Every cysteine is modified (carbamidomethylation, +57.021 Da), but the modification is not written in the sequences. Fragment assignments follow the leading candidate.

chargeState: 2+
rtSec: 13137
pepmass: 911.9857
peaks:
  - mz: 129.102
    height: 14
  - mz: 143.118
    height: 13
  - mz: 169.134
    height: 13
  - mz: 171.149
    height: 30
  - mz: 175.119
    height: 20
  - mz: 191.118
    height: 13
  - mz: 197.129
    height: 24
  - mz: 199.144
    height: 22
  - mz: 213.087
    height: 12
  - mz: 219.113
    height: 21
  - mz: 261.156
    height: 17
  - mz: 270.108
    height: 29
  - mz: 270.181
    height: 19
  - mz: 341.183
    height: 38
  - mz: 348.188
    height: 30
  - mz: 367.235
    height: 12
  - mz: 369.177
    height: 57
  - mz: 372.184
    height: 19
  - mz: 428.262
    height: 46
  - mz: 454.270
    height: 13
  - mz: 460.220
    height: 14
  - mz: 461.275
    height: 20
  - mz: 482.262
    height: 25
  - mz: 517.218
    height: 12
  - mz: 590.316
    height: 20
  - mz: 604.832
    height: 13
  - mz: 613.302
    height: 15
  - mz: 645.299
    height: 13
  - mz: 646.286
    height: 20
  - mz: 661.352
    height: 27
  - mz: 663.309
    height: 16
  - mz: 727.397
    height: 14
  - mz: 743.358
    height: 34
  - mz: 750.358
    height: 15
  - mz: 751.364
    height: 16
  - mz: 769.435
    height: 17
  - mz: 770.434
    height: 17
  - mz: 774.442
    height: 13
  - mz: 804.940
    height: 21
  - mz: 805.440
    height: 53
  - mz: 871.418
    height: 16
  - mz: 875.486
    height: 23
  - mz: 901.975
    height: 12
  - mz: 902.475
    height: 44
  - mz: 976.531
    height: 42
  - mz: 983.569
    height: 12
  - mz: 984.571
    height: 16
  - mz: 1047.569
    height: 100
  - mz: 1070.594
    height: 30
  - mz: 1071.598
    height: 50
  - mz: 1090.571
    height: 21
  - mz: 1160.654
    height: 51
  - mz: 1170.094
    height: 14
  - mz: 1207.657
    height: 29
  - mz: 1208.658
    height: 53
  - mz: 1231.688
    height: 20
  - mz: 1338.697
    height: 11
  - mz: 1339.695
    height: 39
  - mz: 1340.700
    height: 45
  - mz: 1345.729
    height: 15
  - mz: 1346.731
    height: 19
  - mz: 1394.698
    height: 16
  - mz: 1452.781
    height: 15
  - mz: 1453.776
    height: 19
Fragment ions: none made
Candidate peptides: none found
Neutral mass: 1821.957 Da

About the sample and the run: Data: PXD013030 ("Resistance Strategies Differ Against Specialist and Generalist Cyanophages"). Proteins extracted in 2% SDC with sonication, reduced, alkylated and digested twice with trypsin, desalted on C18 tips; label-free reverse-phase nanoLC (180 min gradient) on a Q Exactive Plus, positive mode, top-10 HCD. Proteins were digested with trypsin. Fragmentation type: HCD.